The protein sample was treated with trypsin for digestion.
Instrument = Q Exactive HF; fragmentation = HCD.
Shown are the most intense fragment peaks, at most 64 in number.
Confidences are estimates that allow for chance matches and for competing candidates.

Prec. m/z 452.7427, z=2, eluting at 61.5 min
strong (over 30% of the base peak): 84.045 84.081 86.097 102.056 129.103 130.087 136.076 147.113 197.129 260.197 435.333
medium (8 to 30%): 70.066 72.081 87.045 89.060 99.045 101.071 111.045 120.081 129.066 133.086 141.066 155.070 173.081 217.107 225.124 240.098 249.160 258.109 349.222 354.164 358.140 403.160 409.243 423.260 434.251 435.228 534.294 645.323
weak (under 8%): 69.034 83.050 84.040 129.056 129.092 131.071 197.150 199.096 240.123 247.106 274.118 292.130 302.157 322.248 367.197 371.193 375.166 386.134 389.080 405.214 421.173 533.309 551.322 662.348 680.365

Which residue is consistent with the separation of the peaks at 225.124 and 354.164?
Gap: 129.040 | Match: glutamate (E) | Residue mass: 129.043

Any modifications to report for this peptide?
Yep: cyclisation to pyroglutamate on the N-terminus.

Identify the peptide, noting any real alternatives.
- (pyro)-QLEQYLK (99%)

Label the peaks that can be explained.
84.05 is a1; 84.08 is K-NH3 immonium; 86.10 is L/I immonium; 101.07 is Q immonium; 102.06 is E immonium; 129.10 is y1-H2O; 130.09 is y1-NH3; 136.08 is Y immonium; 147.11 is y1; 197.13 is a2; 225.12 is b2; 240.10 is int(EQ-H2O); 258.11 is int(EQ); 260.20 is y2; 292.13 is int(QY); 354.16 is b3; 371.19 is int(LEQ); 403.16 is int(EQY-H2O); 405.21 is int(QYL); 421.17 is int(EQY); 423.26 is y3; 533.31 is y4-H2O; 534.29 is y4-NH3; 551.32 is y4; 662.35 is y5-H2O; 680.37 is y5

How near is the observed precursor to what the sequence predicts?
Against the calculated m/z of 452.7424, the error is +0.7 ppm.